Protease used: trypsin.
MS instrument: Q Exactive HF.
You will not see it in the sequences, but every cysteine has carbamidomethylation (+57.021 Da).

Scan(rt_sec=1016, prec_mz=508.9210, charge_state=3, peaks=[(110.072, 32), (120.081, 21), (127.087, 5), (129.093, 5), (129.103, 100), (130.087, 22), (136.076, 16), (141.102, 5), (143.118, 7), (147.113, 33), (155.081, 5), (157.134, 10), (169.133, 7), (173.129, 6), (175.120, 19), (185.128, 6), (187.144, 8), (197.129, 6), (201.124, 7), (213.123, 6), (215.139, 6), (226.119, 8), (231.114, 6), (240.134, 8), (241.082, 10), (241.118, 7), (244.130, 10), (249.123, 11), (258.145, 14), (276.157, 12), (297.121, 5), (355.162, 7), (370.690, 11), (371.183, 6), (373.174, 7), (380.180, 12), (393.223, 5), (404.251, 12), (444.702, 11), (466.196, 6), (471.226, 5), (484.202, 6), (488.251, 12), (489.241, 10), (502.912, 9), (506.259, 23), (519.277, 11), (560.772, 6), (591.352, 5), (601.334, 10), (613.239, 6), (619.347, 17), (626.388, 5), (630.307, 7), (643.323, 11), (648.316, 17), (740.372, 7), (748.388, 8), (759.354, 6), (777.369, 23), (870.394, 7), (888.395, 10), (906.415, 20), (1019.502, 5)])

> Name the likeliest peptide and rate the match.
KEFTLEEEDKEK (99%)

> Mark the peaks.
immonium F	120.081
y1-H2O	129.103
y1-NH3	130.087
y1	147.113
int(TL-CO)	187.144
int(TL-H2O)	197.129
int(TL)	215.139
int(FT-H2O)	231.114
b2-H2O	240.134
b2-NH3	241.118
int(DK)	244.130
int(FT)	249.123
b2	258.145
y2	276.157
int(EDK-H2O)	355.162
int(EDK)	373.174
y6-H2O++	380.180
y3	404.251
y7-H2O++	444.702
b4-H2O	488.251
b4-NH3	489.241
p-H2O+++	502.912
b4	506.259
y4	519.277
y9++	560.772
a5	591.352
b5-H2O	601.334
b5	619.347
y5-H2O	630.307
y5	648.316
b6	748.388
y6-H2O	759.354
y6	777.369
y7-H2O	888.395
y7	906.415
y8	1019.502

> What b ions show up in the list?
b2, b4, b5 and b6.

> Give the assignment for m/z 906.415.
m/z 906.415 = y7; the last 7 residues (EEEDKEK), charge 1+.